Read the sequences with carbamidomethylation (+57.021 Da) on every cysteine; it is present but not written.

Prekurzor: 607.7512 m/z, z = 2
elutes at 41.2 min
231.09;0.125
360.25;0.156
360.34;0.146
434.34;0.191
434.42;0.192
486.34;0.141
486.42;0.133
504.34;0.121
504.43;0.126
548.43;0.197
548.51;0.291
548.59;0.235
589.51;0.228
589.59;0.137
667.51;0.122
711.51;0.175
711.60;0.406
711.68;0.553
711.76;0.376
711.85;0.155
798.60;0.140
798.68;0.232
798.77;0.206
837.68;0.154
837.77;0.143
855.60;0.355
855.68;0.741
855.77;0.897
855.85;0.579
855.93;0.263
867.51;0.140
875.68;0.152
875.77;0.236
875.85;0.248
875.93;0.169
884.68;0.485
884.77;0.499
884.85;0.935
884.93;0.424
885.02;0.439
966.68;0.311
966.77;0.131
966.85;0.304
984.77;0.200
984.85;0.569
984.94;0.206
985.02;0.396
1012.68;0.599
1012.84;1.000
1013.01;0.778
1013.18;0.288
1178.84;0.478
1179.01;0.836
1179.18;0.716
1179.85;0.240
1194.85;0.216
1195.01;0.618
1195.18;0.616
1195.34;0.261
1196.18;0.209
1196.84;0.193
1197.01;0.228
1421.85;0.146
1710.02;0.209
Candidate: DDEGSYNWTK
P(correct): 90%
Modifications: none; Chemical formula: C52H71N13O21; Theoretical neutral mass: 1213.4887 Da; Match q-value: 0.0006; Precursor neutral mass: 1213.488 Da; Order not fixed by the main ion series: W8-K10
Peak assignments: 855.77 [y7], 984.85 [y8], 711.68 [y5], 548.51 [y4], 798.68 [y6], 434.42 [y3], 360.25 [b3], 837.68 [y7-H2O], 486.34 [b5-H2O], 966.77 [y8-H2O], 504.43 [b5], 667.51 [b6]

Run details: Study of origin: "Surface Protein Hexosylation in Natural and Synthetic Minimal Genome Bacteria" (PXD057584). The study's record names Mycoplasmoides genitalium G37 and Mycoplasma mycoides subsp. capri str. GM12. Recorded for this sample: strain: JCVI-Syn3A; material: membrane-enriched cell fraction; genotype: synthetic minimal genome; medium: SP4 medium with 3 mg/mL maltose; time: stationary phase; extract: trypsin/Lys-C digest, C18 cleanup. Proteolysis: trypsin. Which instrument? LTQ Orbitrap Velos Pro. Fragment tolerance: 0.5 m/z.